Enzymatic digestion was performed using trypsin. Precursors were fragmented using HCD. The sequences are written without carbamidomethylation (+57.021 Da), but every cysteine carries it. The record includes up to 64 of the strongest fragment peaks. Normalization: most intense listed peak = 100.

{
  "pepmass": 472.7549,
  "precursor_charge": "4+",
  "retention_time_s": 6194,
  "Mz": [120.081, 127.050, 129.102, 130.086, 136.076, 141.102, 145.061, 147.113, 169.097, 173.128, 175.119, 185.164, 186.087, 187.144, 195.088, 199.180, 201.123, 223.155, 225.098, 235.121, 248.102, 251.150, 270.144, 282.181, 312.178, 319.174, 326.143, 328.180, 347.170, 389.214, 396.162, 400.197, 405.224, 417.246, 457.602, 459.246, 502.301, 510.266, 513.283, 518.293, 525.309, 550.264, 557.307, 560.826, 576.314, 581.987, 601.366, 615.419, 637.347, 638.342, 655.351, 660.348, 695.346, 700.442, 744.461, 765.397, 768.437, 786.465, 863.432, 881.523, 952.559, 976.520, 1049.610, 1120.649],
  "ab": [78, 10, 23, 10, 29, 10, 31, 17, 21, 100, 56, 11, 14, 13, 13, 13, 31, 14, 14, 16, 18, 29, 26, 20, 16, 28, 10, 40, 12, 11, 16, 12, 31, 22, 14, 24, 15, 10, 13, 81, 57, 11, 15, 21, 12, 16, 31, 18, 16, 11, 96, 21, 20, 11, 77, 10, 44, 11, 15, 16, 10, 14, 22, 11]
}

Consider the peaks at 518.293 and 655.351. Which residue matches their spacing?
The difference is 137.058, which corresponds to histidine (H), residue mass 137.059.

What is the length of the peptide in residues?
Length: 18 residues.

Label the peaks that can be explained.
175.12 = y1 +R; 417.25 = y3 +LE; 518.29 = y4 +T; 655.35 = y5 +H; 328.18 = y5²⁺; 768.44 = y6 +L; 881.52 = y7 +L; 952.56 = y8 +A; 1049.61 = y9 +P; 525.31 = y9²⁺; 1120.65 = y10 +A; 560.83 = y10²⁺; 457.60 = y12³⁺ +HL; 581.99 = y16³⁺; 145.06 = b2 +GS; 637.35 = y5-H2O; 319.17 = y5-H2O²⁺; 127.05 = b2-H2O; 282.18 = int(LAP); 326.14 = int(TSH)

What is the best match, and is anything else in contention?
GSGQTSHLAPALLHTLER
Estimated probability: 0.99

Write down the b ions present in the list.
b2.

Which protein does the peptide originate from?
ATPase family AAA domain-containing protein 2B (ATAD2B, Q9ULI0), residues 776 to 793.

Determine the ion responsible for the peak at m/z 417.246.
The ion at m/z 417.246 is y3, corresponding to the last 3 residues (LER), charge 1+.

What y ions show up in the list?
y1, y3, y4, y5, y6, y7, y8, y9, y10, y12 and y16.